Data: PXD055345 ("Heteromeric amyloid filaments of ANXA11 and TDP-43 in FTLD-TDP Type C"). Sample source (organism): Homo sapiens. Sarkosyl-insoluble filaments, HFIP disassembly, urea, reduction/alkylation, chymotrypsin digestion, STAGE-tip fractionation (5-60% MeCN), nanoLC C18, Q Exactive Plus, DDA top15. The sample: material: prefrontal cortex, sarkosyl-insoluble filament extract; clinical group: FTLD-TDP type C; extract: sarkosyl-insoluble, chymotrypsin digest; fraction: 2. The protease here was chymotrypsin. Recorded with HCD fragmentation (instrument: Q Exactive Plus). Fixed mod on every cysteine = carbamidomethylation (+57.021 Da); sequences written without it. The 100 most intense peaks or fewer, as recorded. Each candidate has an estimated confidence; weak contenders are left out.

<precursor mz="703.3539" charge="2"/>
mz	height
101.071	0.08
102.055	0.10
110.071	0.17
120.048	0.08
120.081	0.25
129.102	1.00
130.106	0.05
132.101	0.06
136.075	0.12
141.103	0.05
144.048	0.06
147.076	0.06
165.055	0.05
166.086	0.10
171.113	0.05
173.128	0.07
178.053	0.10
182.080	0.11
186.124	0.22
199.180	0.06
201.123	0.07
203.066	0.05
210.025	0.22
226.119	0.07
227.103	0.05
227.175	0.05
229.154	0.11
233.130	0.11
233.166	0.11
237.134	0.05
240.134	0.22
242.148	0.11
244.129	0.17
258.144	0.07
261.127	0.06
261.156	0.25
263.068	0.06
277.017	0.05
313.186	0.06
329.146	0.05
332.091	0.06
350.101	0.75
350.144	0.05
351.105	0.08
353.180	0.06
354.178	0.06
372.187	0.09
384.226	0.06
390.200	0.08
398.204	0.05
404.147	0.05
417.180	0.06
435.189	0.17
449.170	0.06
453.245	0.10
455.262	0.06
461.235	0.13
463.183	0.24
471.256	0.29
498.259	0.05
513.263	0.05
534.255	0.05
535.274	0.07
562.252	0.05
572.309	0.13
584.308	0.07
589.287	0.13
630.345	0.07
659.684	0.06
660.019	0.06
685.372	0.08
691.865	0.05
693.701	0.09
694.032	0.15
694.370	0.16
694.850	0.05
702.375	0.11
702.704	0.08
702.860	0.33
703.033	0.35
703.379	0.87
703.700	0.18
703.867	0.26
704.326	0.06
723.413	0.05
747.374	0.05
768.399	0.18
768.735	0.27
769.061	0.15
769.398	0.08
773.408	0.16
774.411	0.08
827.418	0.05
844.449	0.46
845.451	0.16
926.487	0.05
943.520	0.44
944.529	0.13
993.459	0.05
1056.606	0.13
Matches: {"SDM[+15.9949]IVAAIQAEKN": "99%"}
Mods: oxidation on M3
Chemical formula: C58H100N16O22S
Calculated mass: 1404.6919 Da
Precursor mass error: +1.0 ppm
Share of listed intensity explained: 33%
Backbone bonds with an ion: 9 of 12
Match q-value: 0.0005
Protein match: Histone H1.0 (H1-0, P07305)
Taxon: Homo sapiens
Specificity: one end was not made by the enzyme
Stretches of unproven order: S1-D2, A7-I8, K12-N13
Peaks accounted for: Imm-Q 101.07; Imm-E 102.06; b2 203.07; VAA internal 242.15; y2-NH3 244.13; y2 261.16; AIQ internal 313.19; QAE internal 329.15; b3-H2O 332.09; b3 350.10; b3 M+1 351.11; y3-H2O 372.19; AAIQ internal 384.23; y3 390.20; a4 435.19; y4 461.24; b4 463.18; a5 534.26; b5 562.25; y5 589.29; prec-NH3++ 694.85; y7 773.41; y7 M+1 774.41; y8-NH3 827.42; y8 844.45; y8 M+1 845.45; y9-NH3 926.49; y9 943.52; y9 M+1 944.53; y10 1056.61